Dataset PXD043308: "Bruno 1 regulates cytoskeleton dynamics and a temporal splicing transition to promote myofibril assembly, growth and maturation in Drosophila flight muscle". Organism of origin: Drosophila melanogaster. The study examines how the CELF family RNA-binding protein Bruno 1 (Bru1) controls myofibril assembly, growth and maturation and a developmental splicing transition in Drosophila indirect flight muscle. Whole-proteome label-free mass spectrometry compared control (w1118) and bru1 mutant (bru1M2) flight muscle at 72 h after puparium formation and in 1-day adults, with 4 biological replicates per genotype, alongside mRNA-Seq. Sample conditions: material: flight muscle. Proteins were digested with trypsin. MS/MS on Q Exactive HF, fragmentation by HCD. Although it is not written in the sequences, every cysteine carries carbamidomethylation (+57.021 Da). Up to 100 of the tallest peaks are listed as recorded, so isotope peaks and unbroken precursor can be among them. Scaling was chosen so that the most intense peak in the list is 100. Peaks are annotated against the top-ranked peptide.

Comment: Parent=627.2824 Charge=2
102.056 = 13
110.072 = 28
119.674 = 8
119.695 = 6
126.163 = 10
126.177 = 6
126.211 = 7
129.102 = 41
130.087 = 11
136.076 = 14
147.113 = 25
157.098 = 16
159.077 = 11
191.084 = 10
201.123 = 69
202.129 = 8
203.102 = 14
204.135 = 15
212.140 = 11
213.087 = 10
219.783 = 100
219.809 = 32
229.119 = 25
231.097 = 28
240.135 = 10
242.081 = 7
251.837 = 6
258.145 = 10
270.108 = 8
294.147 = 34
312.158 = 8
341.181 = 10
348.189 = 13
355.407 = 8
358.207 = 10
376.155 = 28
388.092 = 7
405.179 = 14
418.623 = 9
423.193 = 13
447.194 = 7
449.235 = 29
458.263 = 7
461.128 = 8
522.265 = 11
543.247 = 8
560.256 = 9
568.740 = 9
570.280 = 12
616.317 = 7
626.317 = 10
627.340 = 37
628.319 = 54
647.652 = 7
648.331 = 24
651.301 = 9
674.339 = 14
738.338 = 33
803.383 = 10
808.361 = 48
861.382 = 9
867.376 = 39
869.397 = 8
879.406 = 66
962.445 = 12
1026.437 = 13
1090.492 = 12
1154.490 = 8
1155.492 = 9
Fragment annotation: [(147.11, "y1 +K"), (294.15, "y2 +M(+15.99)"), (423.19, "y3 +E"), (522.27, "y4 +V"), (651.30, "y5 +E"), (738.34, "y6 +S"), (867.38, "y7 +E"), (1154.49, "y10 +GTE"), (157.10, "b2 +VG"), (258.15, "b3 +T"), (130.09, "y1-NH3"), (405.18, "y3-H2O"), (458.26, "y4-CH4SO"), (674.34, "y6-CH4SO"), (803.38, "y7-CH4SO"), (1090.49, "y10-CH4SO"), (568.74, "y10-H2O^2+"), (240.14, "b3-H2O"), (129.10, "a2"), (376.16, "internal VEM(+15.99)"), (102.06, "imm(E)"), (1155.49, "y10 13C")]
ID: VGTEESEVEM(+15.99)K (near certain, 99%)
Error: +0.8 ppm | Backbone bonds with an ion: 10 of 10 | Species: Drosophila melanogaster